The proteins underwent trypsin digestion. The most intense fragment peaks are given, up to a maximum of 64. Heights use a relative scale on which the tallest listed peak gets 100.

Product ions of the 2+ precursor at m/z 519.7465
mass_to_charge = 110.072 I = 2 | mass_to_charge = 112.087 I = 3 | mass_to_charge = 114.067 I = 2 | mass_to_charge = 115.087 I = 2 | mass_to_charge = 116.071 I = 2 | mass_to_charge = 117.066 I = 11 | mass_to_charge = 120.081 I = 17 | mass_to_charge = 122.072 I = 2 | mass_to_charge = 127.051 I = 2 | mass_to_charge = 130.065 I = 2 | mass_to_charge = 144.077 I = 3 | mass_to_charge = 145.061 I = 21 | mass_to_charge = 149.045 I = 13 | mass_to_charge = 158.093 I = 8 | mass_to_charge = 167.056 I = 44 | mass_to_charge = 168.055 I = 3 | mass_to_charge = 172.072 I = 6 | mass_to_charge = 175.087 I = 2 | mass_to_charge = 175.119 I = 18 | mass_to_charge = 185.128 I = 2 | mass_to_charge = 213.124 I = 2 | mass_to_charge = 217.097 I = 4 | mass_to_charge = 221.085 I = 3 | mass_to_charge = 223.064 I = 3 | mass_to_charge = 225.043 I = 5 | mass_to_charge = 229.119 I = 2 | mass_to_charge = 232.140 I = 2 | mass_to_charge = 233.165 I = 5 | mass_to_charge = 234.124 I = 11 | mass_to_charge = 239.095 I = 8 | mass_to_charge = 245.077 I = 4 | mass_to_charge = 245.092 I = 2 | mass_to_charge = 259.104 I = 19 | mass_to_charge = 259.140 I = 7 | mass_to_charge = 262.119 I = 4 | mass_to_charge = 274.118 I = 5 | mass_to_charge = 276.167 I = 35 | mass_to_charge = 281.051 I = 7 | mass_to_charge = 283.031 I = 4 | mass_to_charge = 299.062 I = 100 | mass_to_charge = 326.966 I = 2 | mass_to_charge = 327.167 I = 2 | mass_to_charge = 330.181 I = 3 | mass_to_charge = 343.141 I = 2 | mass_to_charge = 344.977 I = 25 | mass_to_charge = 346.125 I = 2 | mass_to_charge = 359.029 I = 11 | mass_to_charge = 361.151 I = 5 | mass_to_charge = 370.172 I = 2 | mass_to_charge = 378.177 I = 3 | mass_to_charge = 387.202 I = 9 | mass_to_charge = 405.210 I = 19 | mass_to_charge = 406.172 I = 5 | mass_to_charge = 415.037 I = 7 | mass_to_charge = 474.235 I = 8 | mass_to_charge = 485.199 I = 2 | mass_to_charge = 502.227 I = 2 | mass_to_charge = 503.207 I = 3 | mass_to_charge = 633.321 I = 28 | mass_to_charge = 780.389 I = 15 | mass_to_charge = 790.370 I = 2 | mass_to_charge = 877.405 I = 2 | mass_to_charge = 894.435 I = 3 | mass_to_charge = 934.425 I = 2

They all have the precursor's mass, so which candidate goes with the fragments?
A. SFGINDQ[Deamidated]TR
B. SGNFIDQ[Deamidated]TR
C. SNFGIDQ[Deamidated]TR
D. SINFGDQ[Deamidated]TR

Candidate B. How many b and y ions match? 3 for A, 9 for B, 5 for C and 3 for D.

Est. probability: 0.99
Fragment matches: 276.17: y2, 633.32: y5, 145.06: b2, 259.10: b3, 405.21: y3, 175.12: y1, 120.08: F immonium, 780.39: y6, 234.12: internal-NF-CO, 117.07: a2, 387.20: y3-H2O, 158.09: y1-NH3, 259.14: y2-NH3, 172.07: internal-GN, 406.17: b4, 245.08: internal-DQ[Deamidated], 262.12: internal-NF, 378.18: a4, 144.08: internal-GN-CO, 112.09: R-NH3 immonium, 894.44: y7, 503.21: y4-NH3, 877.41: y7-NH3, 127.05: b2-H2O, 229.12: internal-ID, 934.43: y8-NH3, 502.23: b5-NH3, 346.13: internal-DQ[Deamidated]T